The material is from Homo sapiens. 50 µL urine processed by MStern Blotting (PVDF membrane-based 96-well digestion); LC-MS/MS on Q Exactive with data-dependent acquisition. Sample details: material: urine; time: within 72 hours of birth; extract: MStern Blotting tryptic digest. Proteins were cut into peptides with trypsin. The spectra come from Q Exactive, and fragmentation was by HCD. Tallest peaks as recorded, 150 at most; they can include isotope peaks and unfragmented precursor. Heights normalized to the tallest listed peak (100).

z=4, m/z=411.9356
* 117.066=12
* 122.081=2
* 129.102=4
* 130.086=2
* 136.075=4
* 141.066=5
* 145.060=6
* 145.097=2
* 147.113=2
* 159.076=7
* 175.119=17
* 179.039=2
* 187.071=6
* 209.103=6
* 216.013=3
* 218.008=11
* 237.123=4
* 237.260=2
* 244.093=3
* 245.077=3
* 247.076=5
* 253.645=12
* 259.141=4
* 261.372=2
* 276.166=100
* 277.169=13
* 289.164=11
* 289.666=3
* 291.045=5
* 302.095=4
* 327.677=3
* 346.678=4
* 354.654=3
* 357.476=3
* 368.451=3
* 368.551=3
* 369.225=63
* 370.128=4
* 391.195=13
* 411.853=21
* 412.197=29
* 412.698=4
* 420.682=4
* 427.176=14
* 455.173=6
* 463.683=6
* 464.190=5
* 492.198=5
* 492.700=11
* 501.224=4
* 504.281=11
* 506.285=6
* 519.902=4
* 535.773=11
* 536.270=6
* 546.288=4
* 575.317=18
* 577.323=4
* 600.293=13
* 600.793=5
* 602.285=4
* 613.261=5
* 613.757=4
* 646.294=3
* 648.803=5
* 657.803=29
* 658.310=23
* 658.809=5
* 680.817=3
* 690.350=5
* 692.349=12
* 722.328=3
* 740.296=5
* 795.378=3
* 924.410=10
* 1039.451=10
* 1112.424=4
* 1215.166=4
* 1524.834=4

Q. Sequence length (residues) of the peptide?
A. Residue count: 15.

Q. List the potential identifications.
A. SGGEDESRHDALDTR
Confidence: 99%

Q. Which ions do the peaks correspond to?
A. 276.166 y2, 657.803 y11++, 658.310 y11++ M+1, 575.317 y5, 175.119 y1, 600.293 y10++, 277.169 y2 M+1, 391.195 y3, 117.066 a2, 504.281 y4, 535.773 y9++, 159.076 internal-GE-CO, 145.060 b2, 187.071 internal-GE, 536.270 y9++ M+1, 648.803 y11-H2O++, 658.809 y11++ M+2, 690.350 y6, 600.793 y10++ M+1, 259.141 y2-NH3, 519.902 y14+++, 722.328 y12++, 244.093 internal-GGE, 357.476 b10+++, 245.077 internal-ED
Probably mixed in: MDAHPPR (2+, m/z 412.20): 247.076 b2, 369.225 y3, 455.173 b4, 506.285 y4, 577.323 y5, 692.349 y6